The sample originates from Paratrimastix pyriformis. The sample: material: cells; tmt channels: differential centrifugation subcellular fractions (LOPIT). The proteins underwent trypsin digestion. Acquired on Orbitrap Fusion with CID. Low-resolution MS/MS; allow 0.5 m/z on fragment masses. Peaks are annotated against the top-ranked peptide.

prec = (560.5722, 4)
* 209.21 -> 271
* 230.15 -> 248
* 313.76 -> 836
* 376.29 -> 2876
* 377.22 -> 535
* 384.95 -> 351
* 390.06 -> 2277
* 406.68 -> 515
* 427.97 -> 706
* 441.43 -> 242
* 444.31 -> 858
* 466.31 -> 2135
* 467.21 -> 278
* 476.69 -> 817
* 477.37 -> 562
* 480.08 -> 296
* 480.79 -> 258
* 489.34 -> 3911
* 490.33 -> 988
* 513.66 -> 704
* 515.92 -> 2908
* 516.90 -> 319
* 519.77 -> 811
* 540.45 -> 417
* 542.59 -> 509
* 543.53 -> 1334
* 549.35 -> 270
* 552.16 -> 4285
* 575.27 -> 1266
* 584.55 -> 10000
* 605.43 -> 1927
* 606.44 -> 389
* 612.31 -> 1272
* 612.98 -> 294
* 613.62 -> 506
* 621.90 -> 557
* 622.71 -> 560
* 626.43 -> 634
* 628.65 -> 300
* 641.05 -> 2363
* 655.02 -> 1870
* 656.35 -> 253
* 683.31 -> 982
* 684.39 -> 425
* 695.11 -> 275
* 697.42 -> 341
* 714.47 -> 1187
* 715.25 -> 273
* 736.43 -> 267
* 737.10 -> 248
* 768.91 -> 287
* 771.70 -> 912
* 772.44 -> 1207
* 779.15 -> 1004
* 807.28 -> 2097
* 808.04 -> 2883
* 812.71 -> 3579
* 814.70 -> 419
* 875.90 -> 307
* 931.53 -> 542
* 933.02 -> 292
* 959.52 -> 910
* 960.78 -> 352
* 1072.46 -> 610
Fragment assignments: 376.29 -> y1; 489.34 -> y2; 626.43 -> y3; 313.76 -> y3²⁺; 697.42 -> y4; 931.53 -> y6; 466.31 -> y6²⁺; 515.92 -> y7²⁺; 584.55 -> y8²⁺; 390.06 -> y8³⁺; 641.05 -> y9²⁺; 714.47 -> y10²⁺; 476.69 -> y10³⁺; 779.15 -> y11²⁺; 519.77 -> y11³⁺; 814.70 -> y12²⁺; 543.53 -> y12³⁺; 444.31 -> b2; 612.31 -> b4; 683.31 -> b5; 959.52 -> b7; 605.43 -> b9²⁺; 655.02 -> b10²⁺; 736.43 -> b11²⁺; 807.28 -> b13²⁺; 875.90 -> b14²⁺; 377.22 -> y1 M+1; 490.33 -> y2 M+1; 684.39 -> b5 M+1
ID: (tmt)-DVPAAEFIHVYAAHLK(tmt) (prob. 99%)
Monoisotopic mass: 2238.2567 Da | Share of listed intensity explained: 65% | Backbone bonds with an ion: 13 of 15 | Protein's organism: Paratrimastix pyriformis | Observed mass: 2238.260 Da | Residues the ladder does not order: D1-V2, P3-A4